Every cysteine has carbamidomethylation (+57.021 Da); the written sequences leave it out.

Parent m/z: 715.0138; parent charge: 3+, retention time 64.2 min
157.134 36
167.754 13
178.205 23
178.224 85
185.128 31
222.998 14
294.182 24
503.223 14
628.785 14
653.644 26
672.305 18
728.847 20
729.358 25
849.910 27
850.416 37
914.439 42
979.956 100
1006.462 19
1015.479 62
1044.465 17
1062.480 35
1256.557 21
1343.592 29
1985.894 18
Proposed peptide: IAMEK(gg)LSGHQFENYSFK
Conf.: very high, 99%
Calculated monoisotopic mass: 2142.0204 Da
Mass error: -0.4 ppm
Explained intensity: 74%
Cleavages seen: 9 of 16
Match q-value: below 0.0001
Protein match: Insulin-like growth factor 2 mRNA-binding protein 2 (IGF2BP2, Q9Y6M1)
Protein positions: 135-151
Organism: Homo sapiens
Precursor neutral mass: 2142.020 Da
Residues whose order the peaks leave open: G8-H9, Q10-S15, F16-K17
What each peak is: y2 (294.182), y8 (1062.480), y10 (1256.557), y10 2+ (628.785), y11 (1343.592), y11 2+ (672.305), y12 2+ (728.847), y13 2+ (849.910), y14 2+ (914.439), y15 2+ (979.956), y15 3+ (653.644), y16 2+ (1015.479), b2 (185.128), y8-H2O (1044.465), y16-H2O 2+ (1006.462), a2 (157.134), y13 2+ isotope (850.416)

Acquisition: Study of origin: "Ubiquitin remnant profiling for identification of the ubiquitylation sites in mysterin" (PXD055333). Sample species: Homo sapiens. The sample: strain: HEK293T; material: cells; genotype: mysterin RING finger and RZ finger mutant (H4014N/H4509A) overexpression; extract: K-ε-GG ubiquitin remnant peptide enrichment. Digest: trypsin. Acquisition details: instrument Orbitrap Fusion Lumos, fragmentation HCD.